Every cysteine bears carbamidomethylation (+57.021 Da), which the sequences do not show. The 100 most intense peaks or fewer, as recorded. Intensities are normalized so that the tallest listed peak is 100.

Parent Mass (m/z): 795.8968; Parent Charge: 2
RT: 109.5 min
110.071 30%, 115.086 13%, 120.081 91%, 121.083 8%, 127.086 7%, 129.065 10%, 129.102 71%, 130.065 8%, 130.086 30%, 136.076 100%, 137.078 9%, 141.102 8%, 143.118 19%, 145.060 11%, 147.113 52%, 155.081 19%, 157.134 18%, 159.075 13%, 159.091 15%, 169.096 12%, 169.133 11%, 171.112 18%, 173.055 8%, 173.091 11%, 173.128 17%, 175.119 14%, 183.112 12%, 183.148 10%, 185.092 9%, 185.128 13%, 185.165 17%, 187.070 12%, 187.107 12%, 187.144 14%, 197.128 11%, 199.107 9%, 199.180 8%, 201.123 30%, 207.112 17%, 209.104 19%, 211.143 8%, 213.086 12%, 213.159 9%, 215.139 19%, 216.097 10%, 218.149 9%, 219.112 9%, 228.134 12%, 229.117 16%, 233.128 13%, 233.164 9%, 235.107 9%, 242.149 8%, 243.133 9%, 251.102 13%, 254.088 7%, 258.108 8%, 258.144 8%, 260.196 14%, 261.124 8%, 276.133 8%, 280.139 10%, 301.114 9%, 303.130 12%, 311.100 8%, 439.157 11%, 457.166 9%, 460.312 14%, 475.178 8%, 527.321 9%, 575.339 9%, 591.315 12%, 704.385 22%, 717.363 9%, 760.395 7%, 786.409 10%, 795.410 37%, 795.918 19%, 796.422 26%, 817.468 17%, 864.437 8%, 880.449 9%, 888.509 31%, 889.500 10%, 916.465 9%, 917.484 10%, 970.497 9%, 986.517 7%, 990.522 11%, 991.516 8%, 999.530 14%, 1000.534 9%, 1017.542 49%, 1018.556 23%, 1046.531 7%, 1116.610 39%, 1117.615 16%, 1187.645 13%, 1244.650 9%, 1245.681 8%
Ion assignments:
147.113,y1
260.196,y2
460.312,y4
575.339,y5
704.385,y6
817.468,y7
888.509,y8
1017.542,y9
1116.610,y10
1187.645,y11
173.055,b2
475.178,b6
129.102,y1-H2O
130.086,y1-NH3
999.530,y9-H2O
457.166,b6-H2O
145.060,a2
216.097,internal SGA
228.134,internal GAV
303.130,internal SSGA
1000.534,y9-H2O M+1
1117.615,y10 M+1
What it could be: {"GDSSGAVEALEDSLLK": "near certain"}
PTMs: none; Monoisotopic mass: 1589.7784 Da; Precursor mass error: +0.4 ppm; Share of listed intensity explained: 30%; Precursor neutral mass: 1589.779 Da

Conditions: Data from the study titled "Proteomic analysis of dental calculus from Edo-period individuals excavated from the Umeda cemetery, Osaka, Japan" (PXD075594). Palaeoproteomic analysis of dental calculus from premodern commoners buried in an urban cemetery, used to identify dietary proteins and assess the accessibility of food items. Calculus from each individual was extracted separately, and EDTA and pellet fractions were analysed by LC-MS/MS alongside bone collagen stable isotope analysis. The sample: organism: Homo sapiens; material: dental calculus (archaeological). The digesting enzyme was trypsin. Data were collected with HCD fragmentation on Q Exactive Plus.